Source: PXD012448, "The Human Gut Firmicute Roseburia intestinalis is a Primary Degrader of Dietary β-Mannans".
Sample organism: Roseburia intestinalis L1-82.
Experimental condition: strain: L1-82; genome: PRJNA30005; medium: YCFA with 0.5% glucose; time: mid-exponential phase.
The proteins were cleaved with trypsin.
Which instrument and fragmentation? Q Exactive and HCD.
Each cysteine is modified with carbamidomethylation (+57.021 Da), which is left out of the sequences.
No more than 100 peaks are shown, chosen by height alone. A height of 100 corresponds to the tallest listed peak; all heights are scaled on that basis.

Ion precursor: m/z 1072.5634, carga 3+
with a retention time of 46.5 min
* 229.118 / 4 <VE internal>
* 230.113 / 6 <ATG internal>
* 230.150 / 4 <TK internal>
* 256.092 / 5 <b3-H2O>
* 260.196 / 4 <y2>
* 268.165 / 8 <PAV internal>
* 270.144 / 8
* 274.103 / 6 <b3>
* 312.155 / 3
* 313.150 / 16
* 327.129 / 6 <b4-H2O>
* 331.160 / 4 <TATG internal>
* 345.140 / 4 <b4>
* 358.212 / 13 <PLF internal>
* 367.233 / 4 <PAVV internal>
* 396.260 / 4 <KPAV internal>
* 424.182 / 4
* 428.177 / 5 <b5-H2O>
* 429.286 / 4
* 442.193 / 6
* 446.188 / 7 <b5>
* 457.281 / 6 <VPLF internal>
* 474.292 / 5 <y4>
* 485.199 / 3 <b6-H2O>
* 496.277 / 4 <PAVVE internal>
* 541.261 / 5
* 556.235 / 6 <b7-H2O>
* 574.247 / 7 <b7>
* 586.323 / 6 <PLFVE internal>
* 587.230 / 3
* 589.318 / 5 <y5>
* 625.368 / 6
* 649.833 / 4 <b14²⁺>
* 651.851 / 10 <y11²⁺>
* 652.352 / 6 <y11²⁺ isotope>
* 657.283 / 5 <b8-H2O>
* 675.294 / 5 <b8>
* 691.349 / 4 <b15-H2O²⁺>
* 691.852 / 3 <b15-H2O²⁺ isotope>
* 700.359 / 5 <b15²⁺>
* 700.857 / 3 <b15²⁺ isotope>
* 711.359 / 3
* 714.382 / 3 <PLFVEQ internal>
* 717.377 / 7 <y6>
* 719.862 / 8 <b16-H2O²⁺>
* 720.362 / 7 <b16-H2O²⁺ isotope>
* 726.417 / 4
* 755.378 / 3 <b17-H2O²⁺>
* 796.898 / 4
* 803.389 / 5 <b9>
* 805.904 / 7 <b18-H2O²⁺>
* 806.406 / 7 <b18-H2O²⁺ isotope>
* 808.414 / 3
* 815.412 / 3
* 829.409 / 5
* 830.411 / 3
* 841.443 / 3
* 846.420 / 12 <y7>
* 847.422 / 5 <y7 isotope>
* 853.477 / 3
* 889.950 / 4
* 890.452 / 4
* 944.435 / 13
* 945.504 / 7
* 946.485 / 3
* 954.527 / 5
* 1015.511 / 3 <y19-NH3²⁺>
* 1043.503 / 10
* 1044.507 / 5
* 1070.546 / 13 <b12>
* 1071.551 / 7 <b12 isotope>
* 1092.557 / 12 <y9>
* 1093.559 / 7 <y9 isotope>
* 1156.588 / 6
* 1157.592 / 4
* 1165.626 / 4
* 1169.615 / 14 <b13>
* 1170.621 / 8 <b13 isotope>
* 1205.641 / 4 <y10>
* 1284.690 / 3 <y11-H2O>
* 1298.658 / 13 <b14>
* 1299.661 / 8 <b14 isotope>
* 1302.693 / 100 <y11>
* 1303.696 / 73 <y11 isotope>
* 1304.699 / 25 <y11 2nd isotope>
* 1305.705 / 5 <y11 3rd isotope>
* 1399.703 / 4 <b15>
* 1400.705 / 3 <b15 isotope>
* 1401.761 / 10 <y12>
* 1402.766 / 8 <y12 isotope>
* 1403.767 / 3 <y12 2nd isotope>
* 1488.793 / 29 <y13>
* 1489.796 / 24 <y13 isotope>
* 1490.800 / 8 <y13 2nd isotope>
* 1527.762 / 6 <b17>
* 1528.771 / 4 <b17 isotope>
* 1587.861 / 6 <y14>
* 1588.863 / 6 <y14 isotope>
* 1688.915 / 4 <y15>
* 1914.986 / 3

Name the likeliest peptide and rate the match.
GDTATGATKPAVVETGATVSVPLFVEQDDVIK
Assignment confidence: near certain

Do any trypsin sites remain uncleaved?
No site was missed.

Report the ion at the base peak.
That's y11 at m/z 1302.693, in other words the last 11 residues (PLFVEQDDVIK), charge 1+.

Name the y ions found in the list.
y2, y4, y5, y6, y7, y9, y10, y11, y12, y13, y14 and y15.